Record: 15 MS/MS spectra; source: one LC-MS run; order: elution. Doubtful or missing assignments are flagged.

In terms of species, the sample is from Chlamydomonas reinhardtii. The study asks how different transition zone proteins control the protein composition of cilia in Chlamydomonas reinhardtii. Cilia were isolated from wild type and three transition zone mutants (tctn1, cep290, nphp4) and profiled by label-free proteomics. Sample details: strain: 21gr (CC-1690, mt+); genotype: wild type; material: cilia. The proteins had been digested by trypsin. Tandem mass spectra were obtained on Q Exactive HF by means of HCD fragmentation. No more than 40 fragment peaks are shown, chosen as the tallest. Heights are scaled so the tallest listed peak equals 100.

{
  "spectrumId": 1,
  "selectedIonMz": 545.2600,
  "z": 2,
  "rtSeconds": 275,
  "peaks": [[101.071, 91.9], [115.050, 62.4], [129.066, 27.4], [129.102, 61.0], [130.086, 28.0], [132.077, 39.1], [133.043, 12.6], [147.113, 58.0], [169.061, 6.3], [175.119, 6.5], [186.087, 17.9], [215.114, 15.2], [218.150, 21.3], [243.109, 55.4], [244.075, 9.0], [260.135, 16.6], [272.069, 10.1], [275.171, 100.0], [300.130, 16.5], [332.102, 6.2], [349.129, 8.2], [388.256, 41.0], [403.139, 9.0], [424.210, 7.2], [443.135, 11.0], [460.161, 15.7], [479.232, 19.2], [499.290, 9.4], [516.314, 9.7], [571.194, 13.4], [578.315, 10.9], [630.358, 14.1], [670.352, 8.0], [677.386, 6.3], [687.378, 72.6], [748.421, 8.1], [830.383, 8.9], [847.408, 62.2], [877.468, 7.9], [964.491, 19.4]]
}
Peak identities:
  147.11 y1
  218.15 y2
  275.17 y3
  388.26 y4
  516.31 y5
  630.36 y6
  687.38 y7
  847.41 y8
  424.21 y8^2
  115.05 b2
  243.11 b3
  403.14 b4
  460.16 b5
  129.10 y1-18
  130.09 y1-17
  499.29 y5-17
  670.35 y7-17
  830.38 y8-17
  443.14 b5-17
  215.11 a3
  129.07 int. GA
  186.09 int. GQ
  300.13 int. GNQ
  332.10 int. C(cam)GN
  101.07 imm Q
  133.04 imm C(cam)
Likeliest peptide: GGQC(cam)GNQIGAK
Confidence in the match: 0.99

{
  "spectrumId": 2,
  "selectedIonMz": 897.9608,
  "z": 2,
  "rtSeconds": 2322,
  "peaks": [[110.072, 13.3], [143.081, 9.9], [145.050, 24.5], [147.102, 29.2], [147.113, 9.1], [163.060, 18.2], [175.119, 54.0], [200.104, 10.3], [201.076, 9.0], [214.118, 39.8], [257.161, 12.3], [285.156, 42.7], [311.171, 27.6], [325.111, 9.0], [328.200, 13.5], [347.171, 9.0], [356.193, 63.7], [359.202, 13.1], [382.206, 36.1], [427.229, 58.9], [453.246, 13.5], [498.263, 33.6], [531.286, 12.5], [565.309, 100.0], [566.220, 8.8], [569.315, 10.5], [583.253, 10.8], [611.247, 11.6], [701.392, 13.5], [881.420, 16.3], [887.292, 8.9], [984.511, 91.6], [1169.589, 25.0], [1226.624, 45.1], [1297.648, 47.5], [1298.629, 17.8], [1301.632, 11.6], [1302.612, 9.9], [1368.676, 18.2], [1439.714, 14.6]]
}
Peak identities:
  175.12 y1
  359.20 y3
  531.29 y5
  701.39 y7
  984.51 y10
  1169.59 y12
  1226.62 y13
  1297.65 y14
  1368.68 y15
  1439.71 y16
  143.08 b2
  214.12 b3
  285.16 b4
  356.19 b5
  427.23 b6
  498.26 b7
  569.32 b8
  257.16 a4
  328.20 a5
  200.10 int. AAG
Likeliest peptide: AAAAAAAAGGQPGEGIATSPR
Confidence in the match: 0.99

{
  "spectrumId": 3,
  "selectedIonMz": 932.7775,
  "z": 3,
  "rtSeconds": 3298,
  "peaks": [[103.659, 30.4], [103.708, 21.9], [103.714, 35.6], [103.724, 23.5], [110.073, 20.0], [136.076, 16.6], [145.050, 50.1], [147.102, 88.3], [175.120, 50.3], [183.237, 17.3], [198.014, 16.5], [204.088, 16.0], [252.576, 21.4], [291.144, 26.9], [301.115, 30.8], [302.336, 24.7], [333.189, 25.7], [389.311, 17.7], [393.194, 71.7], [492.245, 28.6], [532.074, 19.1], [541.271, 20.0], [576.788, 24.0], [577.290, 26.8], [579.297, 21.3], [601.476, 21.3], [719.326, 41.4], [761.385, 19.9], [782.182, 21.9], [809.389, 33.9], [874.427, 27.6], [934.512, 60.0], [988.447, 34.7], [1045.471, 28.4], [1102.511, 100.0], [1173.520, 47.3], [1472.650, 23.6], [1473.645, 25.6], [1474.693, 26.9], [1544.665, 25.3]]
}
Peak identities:
  175.12 y1
  333.19 y3
  874.43 y10
  988.45 y12
  1045.47 y13
  1102.51 y14
  1173.52 y15
  1473.65 y19
  1544.67 y20
  301.12 int. AGGD
Likeliest peptide: AAGAATAADGPGAVAVAGGDAAGGGGGGGGGQQSAR isolated at M+1
Confidence in the match: 0.90

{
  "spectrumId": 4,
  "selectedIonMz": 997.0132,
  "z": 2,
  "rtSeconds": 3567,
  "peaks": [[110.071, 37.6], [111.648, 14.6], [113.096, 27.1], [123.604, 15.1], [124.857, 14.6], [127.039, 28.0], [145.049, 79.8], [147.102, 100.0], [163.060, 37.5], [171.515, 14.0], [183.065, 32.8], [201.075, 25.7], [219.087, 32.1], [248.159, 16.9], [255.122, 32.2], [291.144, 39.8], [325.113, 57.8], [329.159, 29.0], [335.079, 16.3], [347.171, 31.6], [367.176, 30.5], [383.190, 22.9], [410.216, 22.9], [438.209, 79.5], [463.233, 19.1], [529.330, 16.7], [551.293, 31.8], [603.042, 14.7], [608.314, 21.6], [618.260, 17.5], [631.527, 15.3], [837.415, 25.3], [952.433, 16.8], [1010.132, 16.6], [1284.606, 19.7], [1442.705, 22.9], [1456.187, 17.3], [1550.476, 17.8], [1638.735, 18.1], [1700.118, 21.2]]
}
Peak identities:
  248.16 y2
  529.33 y5
  1442.71 y18
  367.18 b4
  438.21 b5
  551.29 b6
  608.31 b7
  837.42 b10
  952.43 b11
  110.07 imm H
Likeliest peptide: SAAHALGTGAN(deam)GGGGGGLGPIATK
Confidence in the match: 0.85

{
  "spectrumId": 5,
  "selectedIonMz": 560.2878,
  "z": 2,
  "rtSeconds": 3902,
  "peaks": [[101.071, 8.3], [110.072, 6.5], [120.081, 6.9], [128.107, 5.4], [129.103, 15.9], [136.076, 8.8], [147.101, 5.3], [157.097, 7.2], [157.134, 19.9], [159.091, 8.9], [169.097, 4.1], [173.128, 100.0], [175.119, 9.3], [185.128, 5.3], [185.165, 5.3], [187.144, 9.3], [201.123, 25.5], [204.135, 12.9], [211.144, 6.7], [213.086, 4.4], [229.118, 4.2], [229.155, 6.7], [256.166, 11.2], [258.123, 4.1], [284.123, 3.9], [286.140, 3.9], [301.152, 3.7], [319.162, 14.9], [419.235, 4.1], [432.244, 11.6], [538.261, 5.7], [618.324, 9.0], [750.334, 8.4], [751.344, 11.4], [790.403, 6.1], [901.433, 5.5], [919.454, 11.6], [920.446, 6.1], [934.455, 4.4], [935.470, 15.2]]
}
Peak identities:
  204.14 y2
  319.16 y3
  432.24 y4
  618.32 y5
  790.40 y7
  919.45 y8
  201.12 b2
  129.10 y1-18
  301.15 y3-18
  901.43 y8-18
  173.13 a2
  229.12 int. VE
  258.12 int. AW
  286.14 int. LDG
  159.09 imm W
Likeliest peptide: TVETAWLDGK
Confidence in the match: 0.99

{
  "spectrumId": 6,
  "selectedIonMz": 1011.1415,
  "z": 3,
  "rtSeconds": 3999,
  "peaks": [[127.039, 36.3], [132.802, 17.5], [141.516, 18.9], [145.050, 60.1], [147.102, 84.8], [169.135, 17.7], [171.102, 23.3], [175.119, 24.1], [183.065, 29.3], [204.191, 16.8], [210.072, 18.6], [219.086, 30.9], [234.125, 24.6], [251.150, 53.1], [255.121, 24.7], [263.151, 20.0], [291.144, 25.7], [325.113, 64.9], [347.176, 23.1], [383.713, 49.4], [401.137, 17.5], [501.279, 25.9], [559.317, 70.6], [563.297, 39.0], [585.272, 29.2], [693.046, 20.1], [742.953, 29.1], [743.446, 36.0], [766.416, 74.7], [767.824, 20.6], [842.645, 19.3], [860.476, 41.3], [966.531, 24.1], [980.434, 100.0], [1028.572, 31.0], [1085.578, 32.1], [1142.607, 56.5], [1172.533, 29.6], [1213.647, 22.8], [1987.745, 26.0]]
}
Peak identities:
  175.12 y1
  559.32 y5
  860.48 y8
  1028.57 y10
  1085.58 y11
  1142.61 y12
  1213.65 y13
  585.27 b6
  563.30 y12-17^2
  401.14 int. GNND
Likeliest peptide: AGNNDLPAQHDNNNNNGGAGGPATSLPSVTR isolated at M+1
Confidence in the match: 0.80

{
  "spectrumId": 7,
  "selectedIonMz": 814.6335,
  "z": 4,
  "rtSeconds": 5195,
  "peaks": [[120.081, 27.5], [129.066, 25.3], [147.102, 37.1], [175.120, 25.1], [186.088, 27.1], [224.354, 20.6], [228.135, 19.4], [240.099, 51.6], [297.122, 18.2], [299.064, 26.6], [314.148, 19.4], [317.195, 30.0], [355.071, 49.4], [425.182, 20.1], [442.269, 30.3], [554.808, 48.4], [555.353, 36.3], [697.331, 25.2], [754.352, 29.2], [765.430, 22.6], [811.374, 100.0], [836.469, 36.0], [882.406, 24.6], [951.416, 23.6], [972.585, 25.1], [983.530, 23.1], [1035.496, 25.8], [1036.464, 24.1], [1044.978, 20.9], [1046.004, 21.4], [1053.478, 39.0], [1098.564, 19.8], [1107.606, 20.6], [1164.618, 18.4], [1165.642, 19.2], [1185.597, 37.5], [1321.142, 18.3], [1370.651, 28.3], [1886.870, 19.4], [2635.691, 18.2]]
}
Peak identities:
  175.12 y1
  697.33 y7
  754.35 y8
  811.37 y9
  882.41 y10
  1053.48 y13
  425.18 b4
  1044.98 b21^2
  951.42 b19-17^2
  186.09 int. GGA
  228.14 int. GLG
  120.08 imm F
Likeliest peptide: EHSASSQQAQPWHTGASAGLGLGGGAGGGGSFSSR isolated at M+1
Confidence in the match: 0.60

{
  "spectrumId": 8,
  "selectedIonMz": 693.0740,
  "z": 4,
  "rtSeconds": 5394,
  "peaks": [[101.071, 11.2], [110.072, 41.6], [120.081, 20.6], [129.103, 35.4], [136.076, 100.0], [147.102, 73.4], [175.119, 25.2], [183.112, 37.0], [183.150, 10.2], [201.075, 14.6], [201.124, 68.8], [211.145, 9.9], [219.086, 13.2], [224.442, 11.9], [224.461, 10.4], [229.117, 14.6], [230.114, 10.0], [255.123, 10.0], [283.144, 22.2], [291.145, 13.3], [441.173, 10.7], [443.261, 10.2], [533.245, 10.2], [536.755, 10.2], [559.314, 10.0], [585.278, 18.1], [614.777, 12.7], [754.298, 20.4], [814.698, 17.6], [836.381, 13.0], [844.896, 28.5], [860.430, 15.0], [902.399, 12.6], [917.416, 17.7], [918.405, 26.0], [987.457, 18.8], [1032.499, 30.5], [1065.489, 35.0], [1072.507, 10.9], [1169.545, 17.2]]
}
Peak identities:
  175.12 y1
  860.43 y7
  1032.50 y9
  1169.55 y10
  585.28 y10^2
  844.90 y15^2
  902.40 y16^2
  987.46 y18^2
  814.70 y22^3
  229.12 b2
  836.38 y15-17^2
  201.12 a2
  101.07 imm Q
  110.07 imm H
  136.08 imm Y
Likeliest peptide: EVVSDEHGIDPTGTYHGDSDLQLER
Confidence in the match: 0.90

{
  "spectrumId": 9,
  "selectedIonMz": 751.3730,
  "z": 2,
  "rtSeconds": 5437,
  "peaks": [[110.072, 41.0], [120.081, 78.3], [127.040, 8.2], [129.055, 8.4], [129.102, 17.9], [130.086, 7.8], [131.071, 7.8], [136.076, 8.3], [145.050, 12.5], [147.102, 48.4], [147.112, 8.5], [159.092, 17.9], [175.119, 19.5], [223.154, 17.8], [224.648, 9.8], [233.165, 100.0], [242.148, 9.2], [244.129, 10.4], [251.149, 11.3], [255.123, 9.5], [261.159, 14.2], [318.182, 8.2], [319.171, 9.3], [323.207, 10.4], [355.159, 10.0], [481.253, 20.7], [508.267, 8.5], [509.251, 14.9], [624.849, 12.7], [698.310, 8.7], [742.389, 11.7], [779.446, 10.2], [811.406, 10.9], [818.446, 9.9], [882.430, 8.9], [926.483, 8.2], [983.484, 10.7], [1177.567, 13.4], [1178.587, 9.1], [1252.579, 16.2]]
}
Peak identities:
  147.11 y1
  698.31 y5
  811.41 y6
  882.43 y7
  983.48 y8
  261.16 b2
  318.18 b3
  129.10 y1-18
  130.09 y1-17
  233.17 a2
  120.08 imm F
Likeliest peptide: FIGNSTAIQEM(ox)FK
Confidence in the match: 0.95

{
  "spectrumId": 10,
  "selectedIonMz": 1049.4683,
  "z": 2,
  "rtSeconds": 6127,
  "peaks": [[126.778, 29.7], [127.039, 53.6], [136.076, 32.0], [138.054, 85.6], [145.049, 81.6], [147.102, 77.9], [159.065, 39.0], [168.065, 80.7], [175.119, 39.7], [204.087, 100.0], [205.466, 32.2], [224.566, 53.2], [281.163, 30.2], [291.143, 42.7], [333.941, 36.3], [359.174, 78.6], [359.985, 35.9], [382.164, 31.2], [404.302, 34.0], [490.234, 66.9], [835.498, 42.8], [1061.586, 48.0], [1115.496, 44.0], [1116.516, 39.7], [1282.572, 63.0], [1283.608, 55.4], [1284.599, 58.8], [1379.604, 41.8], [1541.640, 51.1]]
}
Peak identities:
  175.12 y1
  490.23 y5
  1115.50 y10
  1379.60 y12
  359.17 b3
  136.08 imm Y
Likeliest peptide: MLNAQC(cam)TYGYEYLGNSGR isolated at M+1
Confidence in the match: 0.80

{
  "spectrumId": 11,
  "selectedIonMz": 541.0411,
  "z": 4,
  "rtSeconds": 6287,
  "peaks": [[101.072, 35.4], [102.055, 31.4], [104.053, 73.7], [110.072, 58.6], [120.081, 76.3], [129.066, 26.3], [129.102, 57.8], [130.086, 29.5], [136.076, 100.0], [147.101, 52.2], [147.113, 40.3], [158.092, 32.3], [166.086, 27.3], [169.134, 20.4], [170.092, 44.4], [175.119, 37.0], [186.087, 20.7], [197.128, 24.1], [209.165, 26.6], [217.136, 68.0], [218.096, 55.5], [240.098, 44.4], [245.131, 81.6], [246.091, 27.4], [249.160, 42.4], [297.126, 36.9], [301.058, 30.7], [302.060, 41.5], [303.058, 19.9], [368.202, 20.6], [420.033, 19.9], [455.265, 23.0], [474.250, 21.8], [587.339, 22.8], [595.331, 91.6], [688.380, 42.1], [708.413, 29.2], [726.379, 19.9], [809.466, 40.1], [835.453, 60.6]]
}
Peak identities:
  147.11 y1
  809.47 y7
  368.20 b3
  595.33 b5
  708.41 b6
  129.10 y1-18
  130.09 y1-17
  186.09 int. AGG
  101.07 imm Q
  104.05 imm M
  110.07 imm H
Likeliest peptide: RPNLNLQNAGGDTPLHLAMK isolated at M+1
Confidence in the match: 0.90

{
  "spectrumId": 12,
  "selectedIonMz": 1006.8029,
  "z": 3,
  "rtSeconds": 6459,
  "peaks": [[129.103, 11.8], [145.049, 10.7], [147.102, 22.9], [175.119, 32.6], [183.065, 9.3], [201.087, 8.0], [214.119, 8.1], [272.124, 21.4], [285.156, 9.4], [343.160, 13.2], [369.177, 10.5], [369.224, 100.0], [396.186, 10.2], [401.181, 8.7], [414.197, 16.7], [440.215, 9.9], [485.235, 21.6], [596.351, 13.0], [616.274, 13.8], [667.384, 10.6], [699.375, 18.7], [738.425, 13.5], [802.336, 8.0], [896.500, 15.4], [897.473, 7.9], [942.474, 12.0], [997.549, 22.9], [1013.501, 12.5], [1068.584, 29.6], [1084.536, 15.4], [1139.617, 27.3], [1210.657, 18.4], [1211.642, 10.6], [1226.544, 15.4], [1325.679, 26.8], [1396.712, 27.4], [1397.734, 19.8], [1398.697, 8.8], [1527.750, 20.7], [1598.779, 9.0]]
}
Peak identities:
  175.12 y1
  699.38 y7
  1013.50 y10
  1084.54 y11
  401.18 b3
Likeliest peptide: VWDLTTGAAGAGGSGSGSGGTDAAANEGPGDVVR isolated at M+1
Confidence in the match: 0.60

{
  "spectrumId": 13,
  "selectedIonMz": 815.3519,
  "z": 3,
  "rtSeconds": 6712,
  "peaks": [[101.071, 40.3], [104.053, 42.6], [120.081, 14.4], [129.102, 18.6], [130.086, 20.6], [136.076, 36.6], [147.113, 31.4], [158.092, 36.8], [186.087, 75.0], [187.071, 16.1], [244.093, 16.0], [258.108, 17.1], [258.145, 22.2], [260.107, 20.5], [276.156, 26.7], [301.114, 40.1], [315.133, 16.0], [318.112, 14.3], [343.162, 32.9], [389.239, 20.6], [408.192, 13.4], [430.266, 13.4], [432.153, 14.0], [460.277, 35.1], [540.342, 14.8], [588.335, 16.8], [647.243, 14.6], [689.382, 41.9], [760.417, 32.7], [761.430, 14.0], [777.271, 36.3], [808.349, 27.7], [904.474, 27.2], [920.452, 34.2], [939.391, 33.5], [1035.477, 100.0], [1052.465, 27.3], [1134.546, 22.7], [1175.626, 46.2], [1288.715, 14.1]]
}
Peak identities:
  147.11 y1
  276.16 y2
  389.24 y3
  460.28 y4
  588.34 y5
  689.38 y6
  760.42 y7
  920.45 y8
  1035.48 y9
  1134.55 y10
  186.09 b2
  301.11 b3
  432.15 b4
  777.27 b7
  129.10 y1-18
  130.09 y1-17
  258.15 y2-18
  158.09 a2
  187.07 int. AD
  258.11 int. ADA
  318.11 int. ADM
  101.07 imm Q
  104.05 imm M
Likeliest peptide: NADMSEEM(ox)QADAVDC(cam)ATQALEK isolated at M+1
Confidence in the match: 0.90

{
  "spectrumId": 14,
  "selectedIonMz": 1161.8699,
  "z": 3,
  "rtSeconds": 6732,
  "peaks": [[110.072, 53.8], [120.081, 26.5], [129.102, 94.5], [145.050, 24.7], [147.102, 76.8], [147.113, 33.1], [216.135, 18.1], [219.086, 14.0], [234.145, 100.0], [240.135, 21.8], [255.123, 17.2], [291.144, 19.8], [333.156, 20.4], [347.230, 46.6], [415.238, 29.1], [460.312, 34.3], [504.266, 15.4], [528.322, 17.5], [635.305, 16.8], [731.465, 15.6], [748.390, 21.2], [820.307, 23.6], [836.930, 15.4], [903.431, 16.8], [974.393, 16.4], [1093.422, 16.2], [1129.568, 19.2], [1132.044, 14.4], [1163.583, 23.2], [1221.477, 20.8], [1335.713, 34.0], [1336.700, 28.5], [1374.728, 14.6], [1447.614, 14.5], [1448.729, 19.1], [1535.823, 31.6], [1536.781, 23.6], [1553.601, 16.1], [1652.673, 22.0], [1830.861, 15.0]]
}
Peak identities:
  147.11 y1
  234.15 y2
  347.23 y3
  460.31 y4
  731.47 y7
  1132.04 y23^2
  820.31 b7
  1093.42 b9
  1221.48 b10
  129.10 y1-18
  216.14 y2-18
  1163.58 y12-17
  1830.86 y19-18
  240.14 b2-18
  333.16 int. QGF
  110.07 imm H
  120.08 imm F
Likeliest peptide: KEAESC(cam)DC(cam)LQGFQ(-nh3)VC(cam)HSLGGGTGSGM(ox)GTLLISK
Confidence in the match: 0.25

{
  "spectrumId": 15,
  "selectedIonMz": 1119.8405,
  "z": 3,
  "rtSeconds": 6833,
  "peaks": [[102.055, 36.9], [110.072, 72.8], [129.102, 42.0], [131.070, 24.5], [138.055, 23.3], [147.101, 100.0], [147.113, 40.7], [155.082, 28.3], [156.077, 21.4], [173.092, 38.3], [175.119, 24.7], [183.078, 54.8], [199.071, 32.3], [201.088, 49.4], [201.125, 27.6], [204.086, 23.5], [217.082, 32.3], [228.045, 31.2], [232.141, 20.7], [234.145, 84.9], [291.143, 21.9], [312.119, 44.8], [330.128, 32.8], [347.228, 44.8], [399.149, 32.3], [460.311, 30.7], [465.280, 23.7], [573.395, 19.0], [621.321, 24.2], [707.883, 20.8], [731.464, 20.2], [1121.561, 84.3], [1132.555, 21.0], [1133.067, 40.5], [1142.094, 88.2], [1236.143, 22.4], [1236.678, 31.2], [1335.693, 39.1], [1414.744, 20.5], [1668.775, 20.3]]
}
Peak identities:
  147.11 y1
  234.15 y2
  347.23 y3
  460.31 y4
  573.40 y5
  731.46 y7
  1335.69 y15
  1132.56 y23^2
  201.09 b2
  330.13 b3
  129.10 y1-18
  183.08 b2-18
  312.12 b3-18
  399.15 b4-18
  102.06 a1
  173.09 a2
  199.07 int. ES-18
  217.08 int. ES
  110.07 imm H
Likeliest peptide: EAESC(cam)DC(cam)LQGFQVC(cam)HSLGGGTGSGMGTLLISK isolated at M+1
Confidence in the match: 0.85